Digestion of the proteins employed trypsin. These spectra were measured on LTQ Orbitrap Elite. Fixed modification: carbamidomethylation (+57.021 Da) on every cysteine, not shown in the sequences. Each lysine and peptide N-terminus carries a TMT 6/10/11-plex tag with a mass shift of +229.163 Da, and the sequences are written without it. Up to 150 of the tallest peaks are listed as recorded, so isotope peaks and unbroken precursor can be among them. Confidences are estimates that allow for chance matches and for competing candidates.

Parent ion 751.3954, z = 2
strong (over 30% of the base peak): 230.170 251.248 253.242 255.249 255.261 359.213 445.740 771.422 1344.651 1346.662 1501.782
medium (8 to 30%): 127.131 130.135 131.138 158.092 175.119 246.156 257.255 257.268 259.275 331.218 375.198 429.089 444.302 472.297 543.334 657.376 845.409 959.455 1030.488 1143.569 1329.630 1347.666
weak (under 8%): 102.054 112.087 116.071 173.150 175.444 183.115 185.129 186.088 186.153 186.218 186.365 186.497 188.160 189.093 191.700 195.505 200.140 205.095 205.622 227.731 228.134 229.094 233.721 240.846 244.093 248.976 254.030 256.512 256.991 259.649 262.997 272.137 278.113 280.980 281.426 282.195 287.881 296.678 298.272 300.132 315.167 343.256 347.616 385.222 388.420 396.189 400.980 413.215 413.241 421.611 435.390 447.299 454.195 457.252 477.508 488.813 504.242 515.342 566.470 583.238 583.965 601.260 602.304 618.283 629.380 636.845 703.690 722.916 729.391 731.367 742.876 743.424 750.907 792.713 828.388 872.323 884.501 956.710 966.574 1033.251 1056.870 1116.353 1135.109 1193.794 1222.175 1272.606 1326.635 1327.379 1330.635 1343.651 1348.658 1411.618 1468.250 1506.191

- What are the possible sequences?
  {"ELANNLNEEAR": "99%"}

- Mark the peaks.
  102.054 imm. E | 112.087 imm. R-NH3 | 127.131 reporter ion | 130.135 reporter ion | 131.138 reporter ion | 158.092 y1-NH3 | 175.119 y1 | 230.170 cleaved tag | 246.156 y2 | 300.132 internal ANN | 331.218 a1 | 359.213 b1 | 375.198 y3 | 413.215 internal LANN | 444.302 a2 | 472.297 b2 | 504.242 y4 | 515.342 a3 | 543.334 b3 | 601.260 y5-NH3 | 618.283 y5 | 629.380 a4 | 657.376 b4 | 731.367 y6 | 742.876 parent-NH3++ | 743.424 a5 | 771.422 b5 | 828.388 y7-NH3 | 845.409 y7 | 884.501 b6 | 959.455 y8 | 1030.488 y9 | 1143.569 y10 | 1501.782 parent

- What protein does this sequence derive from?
  FACT complex subunit (A0A3Q2D3C2), residues 480 to 490 (other genes whose proteins hold it: 1).

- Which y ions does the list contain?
  y1, y2, y3, y4, y5, y6, y7, y8, y9 and y10.